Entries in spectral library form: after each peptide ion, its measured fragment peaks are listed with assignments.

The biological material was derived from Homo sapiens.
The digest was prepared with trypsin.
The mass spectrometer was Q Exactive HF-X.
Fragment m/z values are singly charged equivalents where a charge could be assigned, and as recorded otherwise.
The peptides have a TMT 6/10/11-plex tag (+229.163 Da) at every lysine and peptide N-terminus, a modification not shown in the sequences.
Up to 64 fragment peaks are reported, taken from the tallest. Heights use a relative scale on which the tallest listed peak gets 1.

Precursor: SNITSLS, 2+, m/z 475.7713
[1269.830,0.042]
[732.410,0.152] "b5"
[714.400,0.337] "b5-H2O"
[704.416,0.084] "a5"
[696.389,0.055]
[686.404,0.020]
[685.500,0.017]
[679.363,0.018]
[670.373,0.039]
[645.378,0.216] "b4"
[627.368,0.221] "b4-H2O"
[617.384,0.037] "a4"
[610.341,0.073]
[601.388,0.024]
[601.352,0.064]
[544.330,0.339] "b3"
[516.335,0.352] "a3"
[440.042,0.016]
[431.246,1.000] "b2"
[413.235,0.024] "b2-H2O"
[403.251,0.072] "a2"
[386.261,0.017]
[376.276,0.110]
[369.122,0.021]
[334.229,0.016]
[317.203,0.096] "b1"
[299.062,0.174]
[295.104,0.049]
[289.208,0.016] "a1"
[288.156,0.037] "y3-H2O"
[281.051,0.021]
[250.158,0.054]
[248.181,0.040]
[247.197,0.022]
[239.095,0.194]
[238.155,0.017]
[230.171,0.562] "cleaved tag"
[227.022,0.018]
[225.043,0.203]
[221.085,0.083]
[219.134,0.056] "y2"
[201.124,0.097] "y2-H2O"
[188.160,0.029]
[186.153,0.037]
[176.160,0.020]
[175.157,0.019]
[175.119,0.045]
[173.150,0.054]
[173.129,0.182]
[171.077,0.103]
[167.056,0.162]
[159.065,0.016]
[158.137,0.027]
[158.131,0.022]
[156.124,0.038]
[155.126,0.040]
[153.066,0.047]
[149.045,0.061]
[136.076,0.040]
[133.086,0.022]
[120.081,0.051]
[115.087,0.017]
[110.071,0.187]
[106.050,0.062] "y1"
Posterior probability: 0.98